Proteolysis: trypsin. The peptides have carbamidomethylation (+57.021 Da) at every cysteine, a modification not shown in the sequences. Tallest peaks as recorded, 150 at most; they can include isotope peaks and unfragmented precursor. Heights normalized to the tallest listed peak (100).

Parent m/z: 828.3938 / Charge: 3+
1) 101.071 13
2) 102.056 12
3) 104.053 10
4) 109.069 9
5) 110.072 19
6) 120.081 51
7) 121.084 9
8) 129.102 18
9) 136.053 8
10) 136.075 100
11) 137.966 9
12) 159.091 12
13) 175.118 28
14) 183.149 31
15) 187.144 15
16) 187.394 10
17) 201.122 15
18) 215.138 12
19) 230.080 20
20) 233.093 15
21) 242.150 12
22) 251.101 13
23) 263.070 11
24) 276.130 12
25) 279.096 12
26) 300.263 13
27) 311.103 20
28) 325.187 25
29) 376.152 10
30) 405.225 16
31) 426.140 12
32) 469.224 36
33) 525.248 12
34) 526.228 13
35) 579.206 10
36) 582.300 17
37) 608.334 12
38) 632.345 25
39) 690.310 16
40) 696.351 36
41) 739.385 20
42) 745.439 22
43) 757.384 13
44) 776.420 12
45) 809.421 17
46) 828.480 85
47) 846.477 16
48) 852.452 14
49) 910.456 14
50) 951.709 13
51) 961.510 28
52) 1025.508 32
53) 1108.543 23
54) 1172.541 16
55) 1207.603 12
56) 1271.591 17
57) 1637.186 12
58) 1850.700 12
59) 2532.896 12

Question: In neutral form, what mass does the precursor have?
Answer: Applying (m/z − 1.00728) × 3 yields 2482.160 Da.

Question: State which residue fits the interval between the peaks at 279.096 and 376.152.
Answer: Peak-to-peak difference 97.056; matches proline (P), residue mass 97.053.

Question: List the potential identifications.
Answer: YDPINSMLTIYM(ox)DTLNIFM(ox)R
Match confidence: 98%
Other candidates: none close

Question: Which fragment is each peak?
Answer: 136.075 = immonium Y, 120.081 = immonium F, 696.351 = y5, 469.224 = y3, 1025.508 = y8, 961.510 = y8-CH4SO, 175.118 = y1, 325.187 = internal-PIN, 1108.543 = y9-CH4SO, 745.439 = y6-CH4SO, 809.421 = y6, 582.300 = y4, 690.310 = b6, 1172.541 = y9, 405.225 = y6++, 251.101 = a2, 279.096 = b2, 376.152 = b3, 104.053 = immonium M, 121.084 = immonium F isotope

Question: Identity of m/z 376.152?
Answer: It is b3 at m/z 376.152: the first 3 residues (YDP), charge 1+.

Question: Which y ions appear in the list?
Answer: y1, y3, y4, y5, y6, y8 and y9.

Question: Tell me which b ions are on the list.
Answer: b2, b3 and b6.

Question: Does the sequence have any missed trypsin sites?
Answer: Zero missed sites.